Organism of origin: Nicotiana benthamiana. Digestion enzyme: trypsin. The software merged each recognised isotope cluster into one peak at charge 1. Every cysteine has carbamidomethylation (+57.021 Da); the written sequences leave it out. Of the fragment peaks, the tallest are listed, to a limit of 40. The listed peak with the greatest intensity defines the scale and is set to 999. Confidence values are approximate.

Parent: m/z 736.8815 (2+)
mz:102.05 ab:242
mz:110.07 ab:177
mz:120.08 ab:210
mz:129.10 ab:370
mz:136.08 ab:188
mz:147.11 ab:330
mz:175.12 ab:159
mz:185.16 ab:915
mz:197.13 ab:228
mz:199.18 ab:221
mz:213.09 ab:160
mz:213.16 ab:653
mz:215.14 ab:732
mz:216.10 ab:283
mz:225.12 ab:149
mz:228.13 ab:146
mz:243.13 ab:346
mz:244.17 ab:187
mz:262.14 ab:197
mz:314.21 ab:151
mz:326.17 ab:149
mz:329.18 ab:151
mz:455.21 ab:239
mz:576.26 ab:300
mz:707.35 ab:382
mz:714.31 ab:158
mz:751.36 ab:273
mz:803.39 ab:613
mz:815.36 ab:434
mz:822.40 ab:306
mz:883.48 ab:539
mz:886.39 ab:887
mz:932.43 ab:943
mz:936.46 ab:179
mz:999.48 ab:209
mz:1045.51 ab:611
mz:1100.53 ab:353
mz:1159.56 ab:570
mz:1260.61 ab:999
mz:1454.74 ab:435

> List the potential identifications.
VLTNLENLNAEDK
Confidence in the match: secure
Close rivals: none

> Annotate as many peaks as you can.
1260.61 y11 | 932.43 y8 | 185.16 a2 | 215.14 LT internal | 213.16 b2 | 803.39 y7 | 1045.51 y9 | 1159.56 y10 | 129.10 y1-H2O | 243.13 LE internal | 147.11 y1 | 576.26 y5 | 216.10 TN internal | 102.05 immonium E | 197.13 LT-H2O internal | 262.14 y2 | 314.21 b3 | 329.18 LTN internal | 225.12 LE-H2O internal | 228.13 NL internal

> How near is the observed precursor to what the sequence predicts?
-2.3 ppm, based on a calculated m/z of 736.8832.